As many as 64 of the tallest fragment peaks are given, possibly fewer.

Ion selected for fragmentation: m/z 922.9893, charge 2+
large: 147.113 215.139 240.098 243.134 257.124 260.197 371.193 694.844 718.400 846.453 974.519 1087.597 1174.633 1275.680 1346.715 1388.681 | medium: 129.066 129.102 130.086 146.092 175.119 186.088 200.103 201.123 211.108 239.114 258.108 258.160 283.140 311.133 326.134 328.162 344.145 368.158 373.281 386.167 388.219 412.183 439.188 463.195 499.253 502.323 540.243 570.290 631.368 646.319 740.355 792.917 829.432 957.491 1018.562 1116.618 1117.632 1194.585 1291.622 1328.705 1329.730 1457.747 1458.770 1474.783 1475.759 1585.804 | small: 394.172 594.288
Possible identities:
1. LEQQATSLQQSEELLK [0.90]
PTMs: none
Elemental formula: C78H133N21O30
Calculated monoisotopic mass: 1843.9527 Da
Explained intensity: 64%
Cleavages seen: 14 of 15
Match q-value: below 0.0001
Residues whose order the peaks leave open: L1-E2
Peak identities: y1 147.113, y2 260.197, y3 373.281, y4 502.323, y5 631.368, y6 718.400, y7 846.453, y8 974.519, y9 1087.597, y10 1174.633, y11 1275.680, y12 1346.715, y13 1474.783, b2 243.134, b3 371.193, b4 499.253, b5 570.290, y1-H2O 129.102, y1-NH3 130.086, y7-NH3 829.432, y8-NH3 957.491, y12-H2O 1328.705, y13-NH3 1457.747, y14-NH3 1585.804, y14-H2O^2+ 792.917, b7-H2O 740.355, a2 215.139, int(QA) 200.103, int(SL) 201.123, int(EQ-H2O) 240.098, int(QQ) 257.124, int(EQ) 258.108, int(QQA) 328.162, int(EQQ-H2O) 368.158, int(EQQ) 386.167

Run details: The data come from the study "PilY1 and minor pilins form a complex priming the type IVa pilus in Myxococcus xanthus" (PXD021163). Organism: Myxococcus xanthus DK 1622. Digested with trypsin. Spectrometer: Q Exactive.